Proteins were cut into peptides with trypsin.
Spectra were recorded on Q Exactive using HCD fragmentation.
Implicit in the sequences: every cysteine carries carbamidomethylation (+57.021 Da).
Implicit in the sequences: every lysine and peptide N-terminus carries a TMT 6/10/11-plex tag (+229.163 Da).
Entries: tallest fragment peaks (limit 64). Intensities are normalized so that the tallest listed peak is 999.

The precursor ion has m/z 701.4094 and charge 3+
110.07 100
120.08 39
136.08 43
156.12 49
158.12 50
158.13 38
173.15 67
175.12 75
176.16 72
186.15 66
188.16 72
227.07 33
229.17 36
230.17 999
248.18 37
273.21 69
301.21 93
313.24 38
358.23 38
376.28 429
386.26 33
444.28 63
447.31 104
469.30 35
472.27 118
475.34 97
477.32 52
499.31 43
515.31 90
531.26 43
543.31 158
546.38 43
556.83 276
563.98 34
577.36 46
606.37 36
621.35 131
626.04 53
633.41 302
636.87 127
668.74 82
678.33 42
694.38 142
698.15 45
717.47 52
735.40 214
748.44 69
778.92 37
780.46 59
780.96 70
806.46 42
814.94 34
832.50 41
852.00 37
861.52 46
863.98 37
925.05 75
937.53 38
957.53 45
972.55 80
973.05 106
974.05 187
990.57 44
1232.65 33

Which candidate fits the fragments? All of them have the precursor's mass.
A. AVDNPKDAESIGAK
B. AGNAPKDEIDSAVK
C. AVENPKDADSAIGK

AGNAPKDEIDSAVK, choice B. Series b and y, matched ions: 4 for A, 18 for B and 5 for C.

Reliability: 0.99
Interpreted peaks: 230.17 is intact tag | 273.21 is a1 | 301.21 is b1 | 358.23 is b2 | 376.28 is y1 | 444.28 is a3 | 472.27 is b3 | 475.34 is y2 | 499.31 is b6^2+ | 515.31 is a4 | 543.31 is b4 | 546.38 is y3 | 556.83 is b7^2+ | 621.35 is b8^2+ | 633.41 is y4 | 735.40 is b10^2+ | 748.44 is y5 | 778.92 is b11^2+ | 780.46 is y10^2+ | 780.96 is y10^2+ iso1 | 861.52 is y6 | 863.98 is b13^2+ | 972.55 is y7-H2O | 990.57 is y7